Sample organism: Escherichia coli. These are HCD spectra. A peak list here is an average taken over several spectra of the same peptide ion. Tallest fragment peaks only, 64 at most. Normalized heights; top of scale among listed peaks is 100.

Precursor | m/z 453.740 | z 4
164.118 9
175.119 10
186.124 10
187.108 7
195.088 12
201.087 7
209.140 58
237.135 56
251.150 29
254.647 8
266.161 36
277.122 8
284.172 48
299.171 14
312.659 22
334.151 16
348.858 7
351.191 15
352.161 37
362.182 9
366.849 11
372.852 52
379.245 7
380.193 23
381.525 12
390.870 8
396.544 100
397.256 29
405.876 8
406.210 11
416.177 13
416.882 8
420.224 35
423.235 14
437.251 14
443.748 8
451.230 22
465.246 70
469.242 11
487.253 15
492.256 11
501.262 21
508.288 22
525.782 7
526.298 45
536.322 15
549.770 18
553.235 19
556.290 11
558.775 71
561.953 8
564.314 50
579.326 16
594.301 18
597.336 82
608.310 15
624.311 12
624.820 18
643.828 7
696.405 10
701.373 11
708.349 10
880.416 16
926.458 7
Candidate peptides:
#1 HVDLVHGKDDVAELHK [very strong]
Intensity explained: 75%; Bond coverage: 12 of 15; Organism: Escherichia coli; Residues whose order the peaks leave open: H1-V2, G7-K8, H15-K16
Labelled peaks: {"186.124": "int. GK", "195.088": "int. HG", "201.087": "int. AE", "209.140": "a2", "237.135": "b2", "251.150": "int. LH", "254.647": "y4-H2O++", "266.161": "y2-H2O", "284.172": "y2", "299.171": "y5++", "334.151": "b3-H2O", "351.191": "b6++", "352.161": "b3", "362.182": "int. ELH-H2O", "372.852": "b10+++", "379.245": "y3-H2O", "380.193": "int. ELH", "397.256": "y3", "405.876": "b11+++", "406.210": "b11+++ 13C", "416.177": "int. GKDD", "416.882": "y11+++", "437.251": "a4", "443.748": "b8++", "451.230": "int. AELH", "465.246": "b4", "492.256": "b9-H2O++", "501.262": "b9++", "508.288": "y4-H2O", "526.298": "y4", "536.322": "a5", "549.770": "b10-H2O++", "556.290": "y10++", "558.775": "b10++", "564.314": "b5", "579.326": "y5-H2O", "597.336": "y5", "608.310": "b11++", "624.820": "y11++", "643.828": "b12++", "696.405": "y6", "701.373": "b6", "708.349": "b13++", "926.458": "y8"}